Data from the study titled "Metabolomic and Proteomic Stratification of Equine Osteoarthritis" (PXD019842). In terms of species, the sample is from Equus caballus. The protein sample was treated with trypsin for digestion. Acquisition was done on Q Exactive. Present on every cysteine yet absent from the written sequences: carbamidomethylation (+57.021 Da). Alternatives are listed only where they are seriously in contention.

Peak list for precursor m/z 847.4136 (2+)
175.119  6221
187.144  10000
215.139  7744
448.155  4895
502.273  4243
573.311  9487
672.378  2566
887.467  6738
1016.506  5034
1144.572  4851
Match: TLTSM(ox)QESQVAQQAR
Assignment confidence: 99%
Mods: oxidation on M5
Calculated mass: 1692.8101 Da
Mass error: +1.5 ppm
Explained intensity: 92%
Bonds covered: 8 of 14
Protein: Apolipoprotein C-III (APOC3, P0DN28)
Position in protein: 44-58
Specificity: one end was not made by the enzyme
Order taken from the database: T1-L2, T3-M5, S8-Q9, Q12-A14
Fragment ions:
y1: 175.119
y4: 502.273
y5: 573.311
y6: 672.378
y8: 887.467
y9: 1016.506
y10: 1144.572
b2: 215.139
a2: 187.144